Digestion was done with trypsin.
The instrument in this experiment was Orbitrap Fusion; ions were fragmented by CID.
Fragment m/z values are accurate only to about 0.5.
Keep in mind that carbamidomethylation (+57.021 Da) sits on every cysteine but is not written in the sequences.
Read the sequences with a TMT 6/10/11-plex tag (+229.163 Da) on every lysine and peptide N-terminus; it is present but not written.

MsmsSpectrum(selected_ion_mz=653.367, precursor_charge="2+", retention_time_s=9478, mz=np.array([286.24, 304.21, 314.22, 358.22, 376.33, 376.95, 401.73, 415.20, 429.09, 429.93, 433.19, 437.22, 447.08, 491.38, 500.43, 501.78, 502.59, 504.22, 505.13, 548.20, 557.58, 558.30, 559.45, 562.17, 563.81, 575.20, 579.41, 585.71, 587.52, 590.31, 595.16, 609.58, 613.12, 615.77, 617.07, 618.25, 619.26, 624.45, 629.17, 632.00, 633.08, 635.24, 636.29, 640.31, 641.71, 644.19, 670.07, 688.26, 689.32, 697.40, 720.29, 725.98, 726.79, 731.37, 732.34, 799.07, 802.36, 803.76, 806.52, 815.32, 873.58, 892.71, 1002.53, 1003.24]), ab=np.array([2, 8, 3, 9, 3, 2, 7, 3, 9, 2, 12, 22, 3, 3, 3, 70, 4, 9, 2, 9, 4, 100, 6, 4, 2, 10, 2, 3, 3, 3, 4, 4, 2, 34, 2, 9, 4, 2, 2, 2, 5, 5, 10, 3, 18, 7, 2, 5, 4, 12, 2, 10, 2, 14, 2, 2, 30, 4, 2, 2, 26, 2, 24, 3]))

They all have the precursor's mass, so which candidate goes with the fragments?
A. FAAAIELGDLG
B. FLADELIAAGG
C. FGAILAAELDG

FGAILAAELDG, choice C.

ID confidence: 99%
Matched peaks: 304.21 y3; 433.19 y4; 504.22 y5; 575.20 y6; 688.26 y7; 618.25 b4; 731.37 b5; 802.36 b6; 873.58 b7; 1002.53 b8; 415.20 y4-H2O; 590.31 a4; 619.26 b4 isotope; 732.34 b5 isotope